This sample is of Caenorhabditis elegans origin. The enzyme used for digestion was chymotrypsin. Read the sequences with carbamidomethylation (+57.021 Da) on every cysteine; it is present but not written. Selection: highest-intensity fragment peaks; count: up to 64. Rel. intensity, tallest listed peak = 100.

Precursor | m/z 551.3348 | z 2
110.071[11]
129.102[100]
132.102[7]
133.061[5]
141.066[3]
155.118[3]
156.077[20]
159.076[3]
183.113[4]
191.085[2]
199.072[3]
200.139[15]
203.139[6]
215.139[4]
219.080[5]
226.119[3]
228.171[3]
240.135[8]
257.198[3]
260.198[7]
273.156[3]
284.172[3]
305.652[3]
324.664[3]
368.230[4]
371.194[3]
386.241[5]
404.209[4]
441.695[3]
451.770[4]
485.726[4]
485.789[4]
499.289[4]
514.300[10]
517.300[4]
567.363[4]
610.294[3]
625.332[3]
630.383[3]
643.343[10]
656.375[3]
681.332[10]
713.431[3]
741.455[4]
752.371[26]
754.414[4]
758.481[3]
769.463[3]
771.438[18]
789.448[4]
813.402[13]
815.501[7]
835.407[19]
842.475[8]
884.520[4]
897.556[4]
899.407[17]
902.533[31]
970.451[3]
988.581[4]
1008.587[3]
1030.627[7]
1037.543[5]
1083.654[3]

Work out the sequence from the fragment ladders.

The precursor appears at m/z 551.3348 with charge 2+; its neutral mass is 1100.655 Da.

With water plus a proton (19.018) as the starting point, the y ladder from the C-terminus reads:
y1 132.102: +113.084 = L/I
y2 260.198: +128.096 = K
y4 517.300: +257.102 = tentatively A + W, or C(+57.02) + P, or E + Q, order unknown
y5 630.383: +113.083 = L/I
y6 758.481: +128.098 = K
y7 815.501: +57.020 = G
y8 902.533: +87.032 = S
y9 1030.627: +128.094 = K
The gap from the last y ion to the whole peptide (MH+) is 71.04, which corresponds to A

Start at 1.007 (a proton) and follow the b series from the N-terminus:
b2 200.139: +199.132 = tentatively A + K, order unknown
b(n) 713.431: +513.292 = a gap, not read here
b(n) 842.475: +129.044 = E
Subtracting water and the last b ion from MH+: 241.18 = tentatively K + L/I, order unknown

Given the precursor mass, the b ion at 713.431 and the y ion at 517.300 break bonds that are 128.06 apart: Q

The spectrum is assigned to AKSGKLQEKL, calculated mass 1100.655 Da. The masses do not tell L from I, so that choice is not read from the ladders.

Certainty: 99%
Annotation:
y1 132.10
b2-NH3 183.11
b2 200.14
y2 260.20
internal KSG 273.16
internal LQE 371.19
internal SGKL 386.24
y8²⁺ 451.77
b9²⁺ 485.79
y4-H2O 499.29
y4 517.30
b6-H2O 567.36
y5 630.38
b7 713.43
y6-NH3 741.46
y6 758.48
y7 815.50
b8 842.48
y8-H2O 884.52
y8 902.53
y9 1030.63